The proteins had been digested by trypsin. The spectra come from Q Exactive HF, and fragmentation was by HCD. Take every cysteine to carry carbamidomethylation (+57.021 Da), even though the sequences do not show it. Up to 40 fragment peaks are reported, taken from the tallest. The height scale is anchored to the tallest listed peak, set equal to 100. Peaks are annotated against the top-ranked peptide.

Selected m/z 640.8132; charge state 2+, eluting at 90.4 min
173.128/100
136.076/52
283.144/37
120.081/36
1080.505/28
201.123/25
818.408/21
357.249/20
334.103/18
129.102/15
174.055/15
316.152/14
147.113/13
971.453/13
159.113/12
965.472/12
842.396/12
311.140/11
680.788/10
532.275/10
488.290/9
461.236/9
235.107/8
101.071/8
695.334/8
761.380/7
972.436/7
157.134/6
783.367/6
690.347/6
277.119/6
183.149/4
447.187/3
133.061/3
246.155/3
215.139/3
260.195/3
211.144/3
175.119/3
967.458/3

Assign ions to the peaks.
[(147.113, "y1+"), (260.195, "y2+"), (357.249, "y3+"), (488.290, "y4+"), (690.347, "y6+"), (761.380, "y7+"), (818.408, "y8+"), (965.472, "y9+"), (1080.505, "y10+"), (201.123, "b2+"), (316.152, "b3+"), (129.102, "y1-H2O+"), (173.128, "a2+"), (183.149, "int PL-CO"), (211.144, "int PL"), (120.081, "immonium F")]

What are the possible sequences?
TVDFGASDMPLK, 99%

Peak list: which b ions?
b2 and b3.

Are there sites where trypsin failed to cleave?
None present.

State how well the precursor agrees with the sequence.
Calculated m/z: 640.8132; error: 0.0 ppm.

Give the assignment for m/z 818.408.
What appears at m/z 818.408 is y8+, namely the last 8 residues (GASDMPLK), charge 1+.